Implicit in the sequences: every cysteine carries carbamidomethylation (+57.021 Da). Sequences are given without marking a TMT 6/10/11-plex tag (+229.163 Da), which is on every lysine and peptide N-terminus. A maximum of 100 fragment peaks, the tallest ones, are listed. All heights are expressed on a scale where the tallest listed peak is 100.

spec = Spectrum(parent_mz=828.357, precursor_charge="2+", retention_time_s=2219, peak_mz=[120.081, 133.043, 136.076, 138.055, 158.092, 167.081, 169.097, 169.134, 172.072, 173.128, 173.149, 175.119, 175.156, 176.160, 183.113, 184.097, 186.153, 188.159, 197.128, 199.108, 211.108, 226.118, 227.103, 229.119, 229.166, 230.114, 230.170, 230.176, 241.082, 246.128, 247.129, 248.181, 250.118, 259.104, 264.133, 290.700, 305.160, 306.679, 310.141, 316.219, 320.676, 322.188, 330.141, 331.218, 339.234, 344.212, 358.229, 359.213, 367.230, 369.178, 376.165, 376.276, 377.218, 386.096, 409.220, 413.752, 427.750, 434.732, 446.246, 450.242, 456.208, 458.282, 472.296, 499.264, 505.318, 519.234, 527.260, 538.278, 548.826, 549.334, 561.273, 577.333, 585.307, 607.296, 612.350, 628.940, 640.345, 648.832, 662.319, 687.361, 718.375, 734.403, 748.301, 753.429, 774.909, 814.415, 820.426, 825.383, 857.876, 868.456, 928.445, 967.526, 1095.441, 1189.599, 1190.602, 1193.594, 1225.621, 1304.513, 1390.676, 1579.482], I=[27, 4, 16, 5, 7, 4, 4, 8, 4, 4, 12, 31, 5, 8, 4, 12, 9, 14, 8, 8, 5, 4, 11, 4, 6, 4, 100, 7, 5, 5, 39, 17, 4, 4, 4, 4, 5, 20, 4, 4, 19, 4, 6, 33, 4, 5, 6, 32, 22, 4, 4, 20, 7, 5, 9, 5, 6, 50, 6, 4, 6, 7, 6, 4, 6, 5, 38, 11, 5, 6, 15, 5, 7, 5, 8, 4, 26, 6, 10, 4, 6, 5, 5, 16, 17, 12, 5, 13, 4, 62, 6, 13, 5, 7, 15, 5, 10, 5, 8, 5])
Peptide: ESDTYFCMSMR
Reliability: 98%
Mods: only the fixed ones | Formula: C66[13C]4H107N16[15N]O23S3 | Calculated monoisotopic mass: 1654.6992 Da | Intensity explained: 27% | Bonds covered: 6 of 10 | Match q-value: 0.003 | Protein match: Peptidylglycine alpha-amidating monooxygenase (Pam, P14925) | Position in protein: 75-85 | Organism: Rattus norvegicus | Order taken from the database: F6-M10
Annotation:
y1 175.119
y8 1095.441
b1 359.213
b2 446.246
b3 561.273
b4 662.319
b5 825.383
y1-NH3 158.092
y3-NH3 376.165
a1 331.218
immonium F 120.081
immonium C(cam) 133.043
immonium Y 136.076
cleaved tag 230.170

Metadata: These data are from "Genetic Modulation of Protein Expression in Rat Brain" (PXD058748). Derived from Rattus norvegicus. Sample conditions: material: whole brain. Enzyme used for proteolysis: trypsin. MS instrument: Orbitrap Fusion | fragmentation: HCD.